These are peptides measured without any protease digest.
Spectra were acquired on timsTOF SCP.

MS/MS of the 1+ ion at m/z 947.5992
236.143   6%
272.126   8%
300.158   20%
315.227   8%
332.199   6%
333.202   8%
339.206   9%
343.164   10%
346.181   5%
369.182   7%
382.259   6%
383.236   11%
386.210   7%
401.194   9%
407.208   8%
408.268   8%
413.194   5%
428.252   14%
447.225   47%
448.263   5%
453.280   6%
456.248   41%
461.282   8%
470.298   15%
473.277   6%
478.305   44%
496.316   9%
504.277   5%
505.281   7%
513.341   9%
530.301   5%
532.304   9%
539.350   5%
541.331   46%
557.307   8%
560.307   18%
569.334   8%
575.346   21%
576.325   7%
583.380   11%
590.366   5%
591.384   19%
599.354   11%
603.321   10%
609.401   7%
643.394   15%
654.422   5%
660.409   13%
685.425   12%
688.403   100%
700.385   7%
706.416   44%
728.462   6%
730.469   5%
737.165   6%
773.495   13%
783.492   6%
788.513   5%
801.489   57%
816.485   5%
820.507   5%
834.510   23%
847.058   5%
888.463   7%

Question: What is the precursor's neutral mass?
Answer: 946.592 Da [(m/z − 1.00728) × 1].

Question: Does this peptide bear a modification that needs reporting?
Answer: No modification to report.

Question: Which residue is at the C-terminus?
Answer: That is lysine (K).

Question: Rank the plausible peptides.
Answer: LKDLAFLK 99%

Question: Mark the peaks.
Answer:
- y4, 478.305
- y5, 591.384
- y6, 706.416
- y7, 834.510
- b4, 470.298
- b5, 541.331
- b6, 688.403
- b7, 801.489
- y4-NH3, 461.282
- a5, 513.341
- a6, 660.409
- a7, 773.495
- internal DLA, 300.158
- internal LAF, 332.199
- internal KDLA, 428.252
- internal DLAF, 447.225

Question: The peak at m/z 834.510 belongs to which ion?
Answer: The peak at m/z 834.510 is y7: the last 7 residues (KDLAFLK), charge 1+.

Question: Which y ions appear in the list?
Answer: y4, y5, y6 and y7.

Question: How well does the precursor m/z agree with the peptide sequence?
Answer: Calc. m/z 947.5924, error +7.1 ppm.

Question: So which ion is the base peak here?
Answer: That's b6 at m/z 688.403, in other words the first 6 residues (LKDLAF), charge 1+.